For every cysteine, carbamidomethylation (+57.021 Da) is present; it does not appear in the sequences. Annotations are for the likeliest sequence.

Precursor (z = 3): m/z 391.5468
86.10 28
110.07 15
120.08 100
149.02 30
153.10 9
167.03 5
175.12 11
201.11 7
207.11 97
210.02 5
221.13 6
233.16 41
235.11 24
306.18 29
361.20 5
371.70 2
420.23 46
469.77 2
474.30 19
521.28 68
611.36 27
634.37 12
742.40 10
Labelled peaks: 175.12 -> y1 +R; 474.30 -> y4 +SIV; 611.36 -> y5 +H; 306.18 -> y5 2+; 742.40 -> y6 +M; 371.70 -> y6 2+; 420.23 -> y7 2+ +P; 469.77 -> y8 2+ +V; 235.11 -> b2 +SF; 207.11 -> a2; 86.10 -> imm L/I; 110.07 -> imm H; 120.08 -> imm F
Putative peptide: SFVPMHSIVR
ID confidence: 99%
PTMs: none
Theoretical neutral mass: 1171.6172 Da
Share of listed intensity explained: 69%
Bonds covered: 6 of 9
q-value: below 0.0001
Source protein: DUF1820 family protein (PP_4786, Q88DN8)
Residues: 68-77
Taxon: Pseudomonas putida
Precursor neutral mass: 1171.619 Da

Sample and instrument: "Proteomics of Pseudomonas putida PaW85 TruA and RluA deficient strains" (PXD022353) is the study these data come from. The sample is from Pseudomonas putida KT2440. Digestion protease: trypsin. Instrument used: LTQ Orbitrap XL.